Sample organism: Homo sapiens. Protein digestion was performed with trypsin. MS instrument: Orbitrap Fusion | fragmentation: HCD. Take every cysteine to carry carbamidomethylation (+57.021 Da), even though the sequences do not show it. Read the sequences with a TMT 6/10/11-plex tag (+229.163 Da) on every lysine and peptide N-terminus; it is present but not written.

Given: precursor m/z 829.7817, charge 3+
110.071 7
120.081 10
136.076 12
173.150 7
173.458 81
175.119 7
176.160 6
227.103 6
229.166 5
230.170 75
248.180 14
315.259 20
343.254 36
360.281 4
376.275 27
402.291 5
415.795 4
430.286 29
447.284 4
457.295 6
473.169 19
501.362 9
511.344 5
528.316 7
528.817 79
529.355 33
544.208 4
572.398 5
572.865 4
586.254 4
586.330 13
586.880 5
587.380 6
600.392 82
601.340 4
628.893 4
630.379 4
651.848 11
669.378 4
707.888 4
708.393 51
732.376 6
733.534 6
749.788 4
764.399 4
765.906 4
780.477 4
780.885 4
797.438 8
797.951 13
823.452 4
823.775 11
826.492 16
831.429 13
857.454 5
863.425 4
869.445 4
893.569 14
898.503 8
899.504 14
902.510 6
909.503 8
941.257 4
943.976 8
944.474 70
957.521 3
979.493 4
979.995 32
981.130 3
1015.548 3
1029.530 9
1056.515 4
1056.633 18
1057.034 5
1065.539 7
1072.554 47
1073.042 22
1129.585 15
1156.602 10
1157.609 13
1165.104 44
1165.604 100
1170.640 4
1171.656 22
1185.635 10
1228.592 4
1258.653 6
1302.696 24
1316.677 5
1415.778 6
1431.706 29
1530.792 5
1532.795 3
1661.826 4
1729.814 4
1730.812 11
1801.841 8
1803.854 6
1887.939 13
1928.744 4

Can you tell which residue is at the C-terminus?
K, lysine.

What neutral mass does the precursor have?
The calculation (m/z − 1.00728) × 3 returns 2486.323 Da.

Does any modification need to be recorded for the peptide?
No modifications to list.

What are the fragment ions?
376.275 [y1]; 733.534 [y2]; 893.569 [y3]; 447.284 [y3^2]; 1056.633 [y4]; 528.817 [y4^2]; 1171.656 [y5]; 586.330 [y5^2]; 1302.696 [y6]; 651.848 [y6^2]; 1415.778 [y7]; 708.393 [y7^2]; 1530.792 [y8]; 765.906 [y8^2]; 831.429 [y9^2]; 1887.939 [y11]; 944.474 [y11^2]; 979.995 [y12^2]; 1029.530 [y13^2]; 1073.042 [y14^2]; 343.254 [b1]; 430.286 [b2]; 529.355 [b3]; 600.392 [b4]; 826.492 [b6]; 957.521 [b7]; 1072.554 [b8]; 1185.635 [b9]; 1316.677 [b10]; 1431.706 [b11]; 511.344 [b3-H2O]; 315.259 [a1]; 402.291 [a2]; 501.362 [a3]; 572.398 [a4]; 823.775 [parent-H2O^3]; 227.103 [PE internal]; 473.169 [PEMD internal]; 586.254 [PEMDI internal]; 136.076 [Imm-Y]; 230.170 [cleaved tag]

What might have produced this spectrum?
LSVAPEMDIMDYCKK
Estimated confidence: very strong, 99%